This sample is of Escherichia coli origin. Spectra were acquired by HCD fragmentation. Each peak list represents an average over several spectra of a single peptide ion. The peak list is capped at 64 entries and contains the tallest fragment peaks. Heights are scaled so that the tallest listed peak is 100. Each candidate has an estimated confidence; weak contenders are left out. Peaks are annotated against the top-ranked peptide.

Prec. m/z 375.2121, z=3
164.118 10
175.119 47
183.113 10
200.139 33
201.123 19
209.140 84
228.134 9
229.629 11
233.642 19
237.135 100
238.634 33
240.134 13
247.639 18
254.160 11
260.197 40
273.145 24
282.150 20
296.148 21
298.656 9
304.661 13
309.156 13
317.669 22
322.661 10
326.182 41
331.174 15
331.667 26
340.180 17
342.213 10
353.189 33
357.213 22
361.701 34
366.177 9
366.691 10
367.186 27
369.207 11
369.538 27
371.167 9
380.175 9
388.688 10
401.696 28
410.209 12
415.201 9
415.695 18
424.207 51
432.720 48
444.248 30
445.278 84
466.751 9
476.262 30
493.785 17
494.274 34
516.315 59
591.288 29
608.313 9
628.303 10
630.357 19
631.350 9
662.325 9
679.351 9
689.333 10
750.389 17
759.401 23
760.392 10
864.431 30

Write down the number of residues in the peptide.
Number of residues: 10.

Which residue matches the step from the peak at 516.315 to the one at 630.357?
A residue mass of 114.043, that of asparagine (N), matches the observed gap of 114.042.

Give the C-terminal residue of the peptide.
K = lysine.

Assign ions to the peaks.
y2 +IK	260.20
y4 +AN	445.28
y5 +A	516.32
y6 +N	630.36
y7 +E	759.40
y8²⁺ +K	444.25
y9²⁺ +V	493.79
b2 +HV	237.14
b4 +KE	494.27
b4²⁺	247.64
b5 +N	608.31
b5²⁺	304.66
b6 +A	679.35
b6²⁺	340.18
b7 +A	750.39
b8 +N	864.43
b8²⁺	432.72
y3-NH3	357.21
b4-H2O	476.26
b4-H2O²⁺	238.63
b5-NH3	591.29
b5-NH3²⁺	296.15
b6-NH3	662.33
b6-H2O²⁺	331.17
b6-NH3²⁺	331.67
b7-H2O²⁺	366.69
b7-NH3²⁺	367.19
b8-NH3²⁺	424.21
a2	209.14
precursor-H2O³⁺	369.21
precursor-NH3³⁺	369.54
internal NI-CO	200.14
internal NI	228.13
internal NAAN	371.17
y6 M+1	631.35
y7 M+1	760.39

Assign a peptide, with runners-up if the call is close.
#1 HVKENAANIK, 0.99